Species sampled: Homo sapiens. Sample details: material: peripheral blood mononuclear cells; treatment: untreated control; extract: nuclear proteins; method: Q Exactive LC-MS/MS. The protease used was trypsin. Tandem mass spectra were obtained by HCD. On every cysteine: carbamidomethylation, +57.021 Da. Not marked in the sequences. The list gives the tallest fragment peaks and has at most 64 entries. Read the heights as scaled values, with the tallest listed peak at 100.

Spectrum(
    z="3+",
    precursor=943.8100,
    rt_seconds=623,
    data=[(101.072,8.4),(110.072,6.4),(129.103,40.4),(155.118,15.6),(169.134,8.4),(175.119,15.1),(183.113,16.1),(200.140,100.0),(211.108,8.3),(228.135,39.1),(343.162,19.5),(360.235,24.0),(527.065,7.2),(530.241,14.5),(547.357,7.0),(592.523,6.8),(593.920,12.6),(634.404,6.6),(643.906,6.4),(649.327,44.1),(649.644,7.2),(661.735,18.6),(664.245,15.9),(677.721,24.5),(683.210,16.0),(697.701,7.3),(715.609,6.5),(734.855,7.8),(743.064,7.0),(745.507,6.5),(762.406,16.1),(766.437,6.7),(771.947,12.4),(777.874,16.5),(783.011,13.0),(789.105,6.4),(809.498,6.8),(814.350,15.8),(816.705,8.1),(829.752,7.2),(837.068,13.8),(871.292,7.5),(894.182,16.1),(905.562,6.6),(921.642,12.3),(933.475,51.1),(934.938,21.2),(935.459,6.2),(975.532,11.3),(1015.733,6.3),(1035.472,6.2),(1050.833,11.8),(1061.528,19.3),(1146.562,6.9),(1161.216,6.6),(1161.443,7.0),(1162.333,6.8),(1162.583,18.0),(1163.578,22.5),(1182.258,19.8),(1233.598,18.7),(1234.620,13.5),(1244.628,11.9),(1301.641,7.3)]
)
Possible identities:
1) NIDPVKNKEINSDQATQGNISSDRGK with an M+1 precursor, 0.60
2) NIDPVKN[Deamidated]KEINSDQATQGNISSDRGK, 0.15
3) NIDPVKNKEIN[Deamidated]SDQATQGNISSDRGK, 0.10
Protein match: Sister chromatid cohesion protein PDS5 homolog A (PDS5A, Q29RF7)
Protein's organism: Homo sapiens
Precursor neutral mass: 2828.408 Da (M+1 peak)
Marked peaks (top candidate): 200.140 [a2+], 933.475 [y9+], 649.327 [y6+], 129.103 [y1-H2O+], 228.135 [b2+], 360.235 [y3+], 1163.578 [y11+ iso1], 343.162 [b3+], 1061.528 [y10+], 1162.583 [y11+], 762.406 [y7+], 1234.620 [y23-H2O++], 101.072 [immonium Q], 211.108 [b2-NH3+]